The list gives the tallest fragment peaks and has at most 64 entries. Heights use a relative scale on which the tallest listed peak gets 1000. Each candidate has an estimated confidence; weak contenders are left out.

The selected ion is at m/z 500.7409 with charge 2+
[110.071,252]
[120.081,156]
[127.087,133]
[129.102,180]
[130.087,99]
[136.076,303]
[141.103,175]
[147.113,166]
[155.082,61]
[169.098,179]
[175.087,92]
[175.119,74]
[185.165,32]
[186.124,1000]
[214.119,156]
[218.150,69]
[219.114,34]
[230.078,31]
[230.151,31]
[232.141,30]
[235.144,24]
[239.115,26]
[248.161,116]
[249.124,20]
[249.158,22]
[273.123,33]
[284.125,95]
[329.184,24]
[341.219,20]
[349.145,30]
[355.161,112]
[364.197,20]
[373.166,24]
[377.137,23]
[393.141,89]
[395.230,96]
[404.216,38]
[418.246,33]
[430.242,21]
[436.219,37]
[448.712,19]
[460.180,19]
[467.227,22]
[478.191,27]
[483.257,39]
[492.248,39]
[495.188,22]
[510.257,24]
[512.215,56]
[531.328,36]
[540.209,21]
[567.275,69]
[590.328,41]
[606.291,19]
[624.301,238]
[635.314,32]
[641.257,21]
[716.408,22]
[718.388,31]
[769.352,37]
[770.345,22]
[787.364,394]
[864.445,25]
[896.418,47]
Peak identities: 120.081 is imm(F), 129.102 is y1-H2O, 130.087 is y1-NH3, 136.076 is imm(Y), 147.113 is y1, 186.124 is a2, 214.119 is b2, 230.078 is internal GGD, 230.151 is y2-H2O, 248.161 is y2, 249.124 is internal FT, 393.141 is internal YGGD, 395.230 is y3, 492.248 is y4-H2O, 510.257 is y4, 567.275 is y5, 606.291 is y6-H2O, 624.301 is y6, 769.352 is y7-H2O, 787.364 is y7
Peptide matches:
* NVYGGDFTK: 99%
Precursor mass error: +1.1 ppm
Matched intensity: 60%
Cleavages seen: 7 of 8

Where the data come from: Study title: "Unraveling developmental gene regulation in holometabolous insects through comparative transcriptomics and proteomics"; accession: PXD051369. The sample under study is from Bombyx mori. Proteolysis was carried out with trypsin. Spectra were recorded on Orbitrap Exploris 480 using HCD fragmentation.